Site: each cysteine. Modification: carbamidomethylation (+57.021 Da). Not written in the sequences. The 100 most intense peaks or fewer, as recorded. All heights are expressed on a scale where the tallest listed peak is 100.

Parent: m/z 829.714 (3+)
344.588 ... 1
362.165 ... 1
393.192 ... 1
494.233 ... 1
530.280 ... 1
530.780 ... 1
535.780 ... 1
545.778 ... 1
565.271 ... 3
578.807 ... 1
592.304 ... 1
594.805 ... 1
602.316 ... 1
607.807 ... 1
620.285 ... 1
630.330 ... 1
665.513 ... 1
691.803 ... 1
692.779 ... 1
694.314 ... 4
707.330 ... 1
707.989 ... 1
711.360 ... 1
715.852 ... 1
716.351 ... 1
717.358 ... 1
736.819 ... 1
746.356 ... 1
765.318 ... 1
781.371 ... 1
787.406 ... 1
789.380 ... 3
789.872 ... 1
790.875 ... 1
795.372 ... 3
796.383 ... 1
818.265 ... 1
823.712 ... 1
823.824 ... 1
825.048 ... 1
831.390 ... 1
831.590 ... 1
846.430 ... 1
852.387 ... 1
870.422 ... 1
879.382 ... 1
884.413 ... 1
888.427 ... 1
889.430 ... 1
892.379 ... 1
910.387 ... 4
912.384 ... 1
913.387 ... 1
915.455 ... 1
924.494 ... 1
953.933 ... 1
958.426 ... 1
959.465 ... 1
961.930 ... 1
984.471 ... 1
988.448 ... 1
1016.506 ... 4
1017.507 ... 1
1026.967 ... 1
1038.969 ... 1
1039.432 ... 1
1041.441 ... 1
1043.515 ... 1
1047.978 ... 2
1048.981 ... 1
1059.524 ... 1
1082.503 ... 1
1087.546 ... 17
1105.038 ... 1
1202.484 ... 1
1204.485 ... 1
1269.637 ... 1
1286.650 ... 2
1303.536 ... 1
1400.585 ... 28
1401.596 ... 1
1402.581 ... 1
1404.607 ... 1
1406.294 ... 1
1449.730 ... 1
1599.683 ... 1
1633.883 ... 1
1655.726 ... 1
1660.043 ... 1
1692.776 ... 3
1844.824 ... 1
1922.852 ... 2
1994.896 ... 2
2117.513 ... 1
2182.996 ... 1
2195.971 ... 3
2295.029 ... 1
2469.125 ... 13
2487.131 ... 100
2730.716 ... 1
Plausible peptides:
  YKPAGGAAATAGAPTYEDTEATSMR (prob. 0.90)
Modified residues: none; Calculated monoisotopic mass: 2486.1384 Da; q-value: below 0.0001; From protein: Acetyltransferase component of pyruvate dehydrogenase complex (PDIGIT_LOCUS283, A0A9W4U2Q0); Protein positions: 239-263; Order not shown by the fragments: Y1-K2, P3-A9, A11-G12, S23-R25
Peak labels: 2487.131 (precursor), 1400.585 (y12), 1087.546 (b13), 1016.506 (b12), 694.314 (y6), 910.387 (y8), 565.271 (y5), 795.372 (y7), 2195.971 (y23), 1692.776 (b18), 789.380 (b17++), 1922.852 (b20), 1047.978 (b22++), 1039.432 (y9), 787.406 (b9), 494.233 (y4), 2295.029 (b24-H2O), 393.192 (y3), 1599.683 (y15), 1303.536 (y11), 1401.596 (y12 isotope), 1202.484 (y10), 1041.441 (y22-NH3++), 1017.507 (b12 isotope), 961.930 (b20++), 988.448 (b21-H2O++), 716.351 (b16-NH3++), 823.712 (precursor-H2O+++), 1082.503 (b23-H2O++), 892.379 (y8-H2O), 691.803 (y12-H2O++), 1038.969 (b22-H2O++), 715.852 (b16-H2O++)

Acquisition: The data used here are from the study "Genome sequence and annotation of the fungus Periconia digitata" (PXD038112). organism=Periconia digitata. Protein digestion was performed with trypsin. The mass spectrometer used for acquisition was timsTOF Pro.